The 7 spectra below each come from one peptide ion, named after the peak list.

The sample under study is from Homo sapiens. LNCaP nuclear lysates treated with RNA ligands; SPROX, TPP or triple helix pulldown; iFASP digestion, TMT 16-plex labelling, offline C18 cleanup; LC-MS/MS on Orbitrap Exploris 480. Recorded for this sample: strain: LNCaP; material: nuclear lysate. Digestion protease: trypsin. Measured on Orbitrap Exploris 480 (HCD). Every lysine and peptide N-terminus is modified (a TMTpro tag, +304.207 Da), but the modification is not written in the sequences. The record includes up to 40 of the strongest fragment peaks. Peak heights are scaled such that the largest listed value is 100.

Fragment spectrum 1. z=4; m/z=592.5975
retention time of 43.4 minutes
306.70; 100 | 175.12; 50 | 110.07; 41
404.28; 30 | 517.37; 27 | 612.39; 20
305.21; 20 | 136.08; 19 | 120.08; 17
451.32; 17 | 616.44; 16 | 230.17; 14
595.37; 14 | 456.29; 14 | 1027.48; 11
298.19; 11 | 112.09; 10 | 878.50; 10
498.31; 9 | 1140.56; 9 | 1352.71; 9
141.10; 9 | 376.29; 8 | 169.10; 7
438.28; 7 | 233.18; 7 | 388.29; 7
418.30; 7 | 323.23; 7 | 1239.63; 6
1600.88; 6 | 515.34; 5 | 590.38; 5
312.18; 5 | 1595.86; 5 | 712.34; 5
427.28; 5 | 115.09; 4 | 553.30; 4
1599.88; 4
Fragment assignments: [(306.70, "y5++"), (175.12, "y1"), (404.28, "b1"), (517.37, "b2"), (612.39, "y5"), (305.21, "cleaved tag"), (616.44, "b3"), (595.37, "y5-NH3"), (298.19, "y5-NH3++"), (112.09, "imm R-NH3"), (878.50, "b14++"), (498.31, "y4-NH3"), (141.10, "internal-PA-CO"), (376.29, "a1"), (169.10, "internal-PA"), (438.28, "internal-PALR"), (515.34, "y4"), (427.28, "y3-NH3")]
First choice: VLVIGATNRPDSLDPALRR - 0.90
Mass error: -4.6 ppm
Matched intensity: 62%

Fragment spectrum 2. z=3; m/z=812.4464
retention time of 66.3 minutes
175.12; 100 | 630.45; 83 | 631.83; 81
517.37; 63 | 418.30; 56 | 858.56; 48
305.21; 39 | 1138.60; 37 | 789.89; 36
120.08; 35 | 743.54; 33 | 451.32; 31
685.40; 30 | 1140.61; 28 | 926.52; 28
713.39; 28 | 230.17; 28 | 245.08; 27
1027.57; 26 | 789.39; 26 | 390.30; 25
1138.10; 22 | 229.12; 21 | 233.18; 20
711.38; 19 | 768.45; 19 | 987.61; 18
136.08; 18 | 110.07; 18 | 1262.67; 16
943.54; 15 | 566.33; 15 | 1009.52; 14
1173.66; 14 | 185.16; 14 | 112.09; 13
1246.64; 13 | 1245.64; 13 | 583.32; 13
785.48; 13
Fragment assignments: [(175.12, "y1"), (630.45, "b3"), (631.83, "y12++"), (517.37, "b2"), (418.30, "b1"), (858.56, "b5"), (305.21, "cleaved tag"), (789.89, "y15++ isotope"), (743.54, "b4"), (926.52, "y9-NH3"), (245.08, "internal-DE"), (1027.57, "y10-NH3"), (789.39, "y15++"), (390.30, "a1"), (229.12, "internal-LD"), (768.45, "y7-NH3"), (987.61, "b6"), (1262.67, "y12"), (943.54, "y9"), (1009.52, "y19++"), (1173.66, "b8"), (112.09, "imm R-NH3"), (1246.64, "y12-NH3 isotope"), (1245.64, "y12-NH3"), (785.48, "y7")]
First choice: IVILDEADSMTSAAQAALRR - 0.99
Mass error: -0.0 ppm
Matched intensity: 70%

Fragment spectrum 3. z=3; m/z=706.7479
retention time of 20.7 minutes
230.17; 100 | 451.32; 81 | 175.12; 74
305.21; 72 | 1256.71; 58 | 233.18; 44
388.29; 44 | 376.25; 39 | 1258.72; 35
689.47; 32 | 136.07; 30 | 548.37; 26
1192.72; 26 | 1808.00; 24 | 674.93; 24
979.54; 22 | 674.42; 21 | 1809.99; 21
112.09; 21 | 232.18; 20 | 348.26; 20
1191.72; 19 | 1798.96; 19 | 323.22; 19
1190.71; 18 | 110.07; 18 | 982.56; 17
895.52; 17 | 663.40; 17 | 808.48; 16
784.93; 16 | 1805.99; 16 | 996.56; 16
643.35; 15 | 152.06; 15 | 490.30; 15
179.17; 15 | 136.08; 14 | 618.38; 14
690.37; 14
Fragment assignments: [(451.32, "y1"), (305.21, "cleaved tag"), (376.25, "b1"), (979.54, "y7-NH3"), (348.26, "a1"), (895.52, "y6"), (663.40, "internal-EKT"), (808.48, "y5"), (784.93, "b10++"), (996.56, "y7"), (490.30, "b2"), (690.37, "b4")]
First choice: ANAEKTSGSNVK - 0.99
Mass error: -2.1 ppm
Matched intensity: 30%

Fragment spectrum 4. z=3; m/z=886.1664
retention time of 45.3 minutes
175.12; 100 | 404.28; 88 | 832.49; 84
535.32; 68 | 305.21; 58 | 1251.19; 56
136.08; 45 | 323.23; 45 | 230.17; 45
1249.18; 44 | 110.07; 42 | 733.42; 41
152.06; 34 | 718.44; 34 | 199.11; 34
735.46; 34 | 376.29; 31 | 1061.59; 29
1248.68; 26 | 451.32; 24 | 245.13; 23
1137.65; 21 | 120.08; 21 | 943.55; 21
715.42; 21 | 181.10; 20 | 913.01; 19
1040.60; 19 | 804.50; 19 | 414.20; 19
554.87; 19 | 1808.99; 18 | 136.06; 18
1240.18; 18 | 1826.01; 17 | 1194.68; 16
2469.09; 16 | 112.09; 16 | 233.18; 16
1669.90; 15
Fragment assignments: [(175.12, "y1"), (404.28, "b1"), (832.49, "b5"), (535.32, "b2"), (305.21, "cleaved tag"), (733.42, "b4"), (718.44, "y6-NH3"), (199.11, "internal-PT"), (735.46, "y6"), (376.29, "a1"), (1061.59, "y20++"), (1137.65, "y10-NH3"), (943.55, "y8-NH3"), (715.42, "b4-H2O"), (181.10, "internal-PT-H2O"), (913.01, "y17++"), (1040.60, "y9-NH3"), (804.50, "a5"), (414.20, "internal-PTSQ"), (1194.68, "y11-NH3"), (112.09, "imm R-NH3")]
First choice: VMPTVPTSQVTGPPPQPPPIRR - 0.90
Mass error: -3.1 ppm
Matched intensity: 59%

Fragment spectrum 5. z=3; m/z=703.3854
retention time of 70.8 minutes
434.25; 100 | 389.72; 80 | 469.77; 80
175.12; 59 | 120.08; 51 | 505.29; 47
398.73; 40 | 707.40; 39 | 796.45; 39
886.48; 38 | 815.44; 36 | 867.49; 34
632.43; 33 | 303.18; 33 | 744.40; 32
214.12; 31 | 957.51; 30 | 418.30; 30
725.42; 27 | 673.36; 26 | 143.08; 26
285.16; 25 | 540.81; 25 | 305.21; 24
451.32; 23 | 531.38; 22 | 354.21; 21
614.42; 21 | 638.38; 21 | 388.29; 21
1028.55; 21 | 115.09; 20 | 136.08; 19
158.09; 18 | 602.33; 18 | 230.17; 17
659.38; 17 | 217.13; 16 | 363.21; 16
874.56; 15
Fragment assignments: [(175.12, "y1"), (707.40, "b4-H2O"), (796.45, "b5"), (886.48, "y9"), (815.44, "y8"), (867.49, "b6"), (303.18, "y2"), (744.40, "y7"), (214.12, "internal-AAA"), (957.51, "y10"), (725.42, "b4"), (673.36, "y6"), (285.16, "internal-AAAA"), (305.21, "cleaved tag"), (638.38, "b3"), (1028.55, "y11"), (136.08, "imm Y"), (158.09, "y1-NH3"), (602.33, "y5")]
First choice: YGLSAAAAAAAAAAAAVEQR - 0.99
Mass error: -0.1 ppm
Matched intensity: 44%

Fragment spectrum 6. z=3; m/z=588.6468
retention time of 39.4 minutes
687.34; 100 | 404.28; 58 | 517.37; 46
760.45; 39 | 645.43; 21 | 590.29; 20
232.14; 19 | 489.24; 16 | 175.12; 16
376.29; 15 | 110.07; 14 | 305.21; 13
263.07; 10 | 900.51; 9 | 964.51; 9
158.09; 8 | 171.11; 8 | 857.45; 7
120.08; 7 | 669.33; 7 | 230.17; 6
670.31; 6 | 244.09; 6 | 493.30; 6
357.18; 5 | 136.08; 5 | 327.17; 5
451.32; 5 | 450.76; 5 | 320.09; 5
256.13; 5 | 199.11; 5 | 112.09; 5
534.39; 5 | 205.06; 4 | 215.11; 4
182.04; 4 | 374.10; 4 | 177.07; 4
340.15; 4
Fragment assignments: [(687.34, "y7"), (404.28, "b1"), (517.37, "b2"), (760.45, "b4"), (645.43, "b3"), (590.29, "y6"), (232.14, "y2"), (489.24, "y5"), (175.12, "y1"), (376.29, "a1"), (305.21, "cleaved tag"), (263.07, "internal-DM[Oxidation]"), (900.51, "b6-CH4SO"), (964.51, "b6"), (158.09, "y1-NH3"), (171.11, "internal-GL"), (857.45, "y9"), (669.33, "y7-H2O"), (670.31, "y7-NH3"), (244.09, "internal-QD"), (357.18, "internal-LQD"), (327.17, "internal-PTGA"), (320.09, "internal-DM[Oxidation]G"), (256.13, "internal-PTG"), (199.11, "internal-PT"), (112.09, "imm R-NH3"), (205.06, "internal-M[Oxidation]G"), (215.11, "y2-NH3"), (177.07, "internal-M[Oxidation]G-CO")]
First choice: VLQDM[Oxidation]GLPTGAEGR - 0.99
Mass error: -1.3 ppm
Matched intensity: 88%

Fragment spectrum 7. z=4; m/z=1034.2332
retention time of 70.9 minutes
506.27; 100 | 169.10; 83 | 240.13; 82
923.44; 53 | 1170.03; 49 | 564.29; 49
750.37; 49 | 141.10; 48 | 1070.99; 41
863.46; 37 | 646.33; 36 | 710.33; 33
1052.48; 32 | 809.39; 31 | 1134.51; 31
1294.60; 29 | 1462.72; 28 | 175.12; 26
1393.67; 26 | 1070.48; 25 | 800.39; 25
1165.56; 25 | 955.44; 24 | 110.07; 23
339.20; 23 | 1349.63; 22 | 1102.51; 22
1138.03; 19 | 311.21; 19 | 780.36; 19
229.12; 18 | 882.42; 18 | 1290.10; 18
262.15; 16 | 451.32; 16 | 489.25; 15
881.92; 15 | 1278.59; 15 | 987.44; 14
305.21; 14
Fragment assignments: [(506.27, "y4"), (169.10, "internal-AP"), (240.13, "internal-APA"), (923.44, "y8-CH4SO"), (1170.03, "b18++"), (564.29, "b3"), (750.37, "b4"), (141.10, "internal-AP-CO"), (1070.99, "b16++ isotope"), (863.46, "b5"), (646.33, "y6-CH4SO"), (710.33, "y6"), (1052.48, "y9-CH4SO"), (809.39, "y7-CH4SO"), (1134.51, "b17++"), (1294.60, "y11-CH4SO"), (1462.72, "b11"), (175.12, "y1"), (1393.67, "y12-CH4SO"), (1070.48, "b16++"), (800.39, "b12++"), (1165.56, "y10-CH4SO"), (955.44, "b14++"), (110.07, "imm H"), (339.20, "internal-PAAV"), (1349.63, "b10"), (229.12, "internal-VE"), (882.42, "b13++ isotope"), (262.15, "y2"), (489.25, "y4-NH3"), (881.92, "b13++"), (1278.59, "b9"), (987.44, "y8"), (305.21, "cleaved tag")]
First choice: GSDWLGDQDAIHYM[Oxidation]TEQAPAAVVELENYGM[Oxidation]PFSR - 0.99
Mass error: -1.7 ppm
Matched intensity: 91%